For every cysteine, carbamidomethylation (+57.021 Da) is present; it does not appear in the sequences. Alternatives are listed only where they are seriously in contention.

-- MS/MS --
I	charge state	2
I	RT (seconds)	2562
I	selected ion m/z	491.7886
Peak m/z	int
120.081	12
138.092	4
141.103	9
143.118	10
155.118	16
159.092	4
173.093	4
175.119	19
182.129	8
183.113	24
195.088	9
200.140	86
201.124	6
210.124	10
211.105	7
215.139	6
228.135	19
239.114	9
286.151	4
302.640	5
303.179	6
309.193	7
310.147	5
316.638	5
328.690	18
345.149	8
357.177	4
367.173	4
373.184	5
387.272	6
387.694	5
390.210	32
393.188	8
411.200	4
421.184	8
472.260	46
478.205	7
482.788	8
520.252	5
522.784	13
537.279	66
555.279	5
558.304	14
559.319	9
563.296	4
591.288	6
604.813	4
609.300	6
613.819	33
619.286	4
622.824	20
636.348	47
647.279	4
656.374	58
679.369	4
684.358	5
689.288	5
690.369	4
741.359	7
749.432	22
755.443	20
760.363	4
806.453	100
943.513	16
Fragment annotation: 200.140 -> a2, 656.374 -> y6, 755.443 -> y7, 228.135 -> b2, 175.119 -> y1, 328.690 -> y6²⁺, 210.124 -> b2-H2O, 559.319 -> y5, 482.788 -> p-H2O²⁺, 211.105 -> b2-NH3, 309.193 -> b3-H2O, 387.272 -> y3
Interpretation: QVVPGDVLR
Posterior probability: 99%
Modifications: none | Molecular formula: C43H75N13O13 | Calculated monoisotopic mass: 981.5607 Da | Backbone bonds with an ion: 5 of 8 | Measured neutral mass: 981.563 Da
Probable co-eluting peptide: NLEATHGLVFSQR (3+), giving 303.179 -> y2, 357.177 -> b3, 390.210 -> y3, 537.279 -> y4, 636.348 -> y5, 749.432 -> y6, 806.453 -> y7, 943.513 -> y8

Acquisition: The sample comes from Moorella thermoacetica ATCC 39073. The sample: strain: ATCC 39073. The sample was digested using trypsin. Acquisition details: instrument Orbitrap Fusion Lumos, fragmentation HCD.